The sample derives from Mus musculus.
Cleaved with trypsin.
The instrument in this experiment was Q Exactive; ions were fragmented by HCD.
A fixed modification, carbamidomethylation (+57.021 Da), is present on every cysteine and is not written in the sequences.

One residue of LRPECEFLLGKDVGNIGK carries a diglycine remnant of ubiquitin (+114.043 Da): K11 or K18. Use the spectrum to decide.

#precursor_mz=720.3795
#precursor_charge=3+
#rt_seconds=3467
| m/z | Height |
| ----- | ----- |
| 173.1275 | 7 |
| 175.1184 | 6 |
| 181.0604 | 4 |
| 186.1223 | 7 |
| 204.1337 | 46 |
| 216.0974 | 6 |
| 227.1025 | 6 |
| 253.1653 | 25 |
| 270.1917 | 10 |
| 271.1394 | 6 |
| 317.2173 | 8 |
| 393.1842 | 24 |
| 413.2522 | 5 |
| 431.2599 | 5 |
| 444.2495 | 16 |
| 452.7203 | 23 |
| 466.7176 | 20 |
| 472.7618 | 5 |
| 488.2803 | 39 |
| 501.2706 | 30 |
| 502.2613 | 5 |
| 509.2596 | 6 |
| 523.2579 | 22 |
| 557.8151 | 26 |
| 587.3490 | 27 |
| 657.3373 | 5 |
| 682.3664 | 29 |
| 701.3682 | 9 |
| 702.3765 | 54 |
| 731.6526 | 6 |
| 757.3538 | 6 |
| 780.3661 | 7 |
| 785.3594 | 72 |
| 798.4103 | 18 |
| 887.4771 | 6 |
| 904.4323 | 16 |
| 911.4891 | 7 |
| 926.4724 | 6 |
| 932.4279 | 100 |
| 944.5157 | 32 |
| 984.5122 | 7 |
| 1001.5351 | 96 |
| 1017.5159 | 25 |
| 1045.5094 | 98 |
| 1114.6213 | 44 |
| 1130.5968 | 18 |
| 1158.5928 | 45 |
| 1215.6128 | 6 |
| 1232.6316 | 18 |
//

Site assignment: K11 (LRPECEFLLGK[+114.0429]DVGNIGK). The ions y2 at 204.1337, y5 at 488.2803 and y7 at 702.3765 fit K11 and not K18.

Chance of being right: 99%
Fragment matches: 932.4279 (b7) | 1045.5094 (b8) | 1001.5351 (y9) | 785.3594 (b6) | 702.3765 (y7) | 204.1337 (y2) | 1158.5928 (b9) | 1114.6213 (y10) | 488.2803 (y5) | 944.5157 (y8) | 501.2706 (y9(2+)) | 587.3490 (y6) | 557.8151 (y10(2+)) | 1017.5159 (a8) | 253.1653 (b2-17) | 393.1842 (b6(2+)) | 523.2579 (b8(2+)) | 466.7176 (b7(2+)) | 1130.5968 (a9) | 904.4323 (a7) | 270.1917 (b2) | 317.2173 (y3) | 186.1223 (y2-18) | 984.5122 (y9-17) | 227.1025 (PE internal) | 1215.6128 (b10) | 271.1394 (VGN internal) | 175.1184 (b3-18(2+)) | 472.7618 (y8(2+)) | 413.2522 (y4-18) | 431.2599 (y4)